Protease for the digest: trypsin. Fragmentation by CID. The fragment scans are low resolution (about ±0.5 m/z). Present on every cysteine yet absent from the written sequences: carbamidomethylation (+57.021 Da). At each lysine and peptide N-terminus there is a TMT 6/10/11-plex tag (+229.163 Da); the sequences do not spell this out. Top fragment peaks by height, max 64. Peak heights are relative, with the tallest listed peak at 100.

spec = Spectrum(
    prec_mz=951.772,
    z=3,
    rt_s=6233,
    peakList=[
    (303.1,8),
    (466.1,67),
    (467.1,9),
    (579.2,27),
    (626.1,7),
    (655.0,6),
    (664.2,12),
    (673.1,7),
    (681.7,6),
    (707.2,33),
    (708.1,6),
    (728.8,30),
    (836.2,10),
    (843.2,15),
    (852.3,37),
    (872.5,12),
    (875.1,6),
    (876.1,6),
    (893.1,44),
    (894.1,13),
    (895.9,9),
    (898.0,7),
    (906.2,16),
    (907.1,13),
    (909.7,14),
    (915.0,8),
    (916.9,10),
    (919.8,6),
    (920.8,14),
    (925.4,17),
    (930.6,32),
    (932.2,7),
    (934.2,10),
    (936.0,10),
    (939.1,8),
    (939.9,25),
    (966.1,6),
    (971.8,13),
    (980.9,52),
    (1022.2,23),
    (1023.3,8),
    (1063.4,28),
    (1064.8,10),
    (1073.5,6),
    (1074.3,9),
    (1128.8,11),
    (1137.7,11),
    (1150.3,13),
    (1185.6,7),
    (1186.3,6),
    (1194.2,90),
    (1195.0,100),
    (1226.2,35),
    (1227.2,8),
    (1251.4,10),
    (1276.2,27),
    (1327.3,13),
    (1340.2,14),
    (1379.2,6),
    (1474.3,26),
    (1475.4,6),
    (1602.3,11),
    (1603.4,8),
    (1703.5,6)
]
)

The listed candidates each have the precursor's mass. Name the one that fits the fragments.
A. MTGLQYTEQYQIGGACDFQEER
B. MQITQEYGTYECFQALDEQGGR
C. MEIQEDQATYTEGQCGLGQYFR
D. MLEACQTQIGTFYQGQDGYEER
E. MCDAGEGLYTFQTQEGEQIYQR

Answer: E (MCDAGEGLYTFQTQEGEQIYQR).

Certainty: 99%
Annotated peaks: {"1195.0": "b19²⁺", "466.1": "y3", "980.9": "y16²⁺ or b15²⁺", "893.1": "y7 or b6", "852.3": "b13²⁺", "1226.2": "b9", "707.2": "y5", "728.8": "b11-H2O²⁺", "1063.4": "b8", "1276.2": "b20²⁺", "579.2": "y4", "1474.3": "b11", "1022.2": "y8", "843.2": "b13-H2O²⁺", "1340.2": "b21²⁺", "1150.3": "y9", "1327.3": "b10", "971.8": "b15-H2O²⁺ or y16-H2O²⁺", "664.2": "b10²⁺", "1137.7": "b18²⁺", "1128.8": "b18-H2O²⁺", "1602.3": "b12", "916.9": "b14²⁺", "1064.8": "b17-H2O²⁺ or y18-H2O²⁺", "1251.4": "y10", "836.2": "y6", "895.9": "y14²⁺", "1074.3": "y18²⁺ or b17²⁺", "467.1": "y3+i", "303.1": "y2", "1603.4": "b12+i", "1023.3": "y8+i", "1227.2": "b9+i", "1185.6": "b19-H2O²⁺", "932.2": "b7-H2O", "626.1": "y10²⁺", "708.1": "y5+i", "1379.2": "y11", "1475.4": "b11+i", "1703.5": "b13"}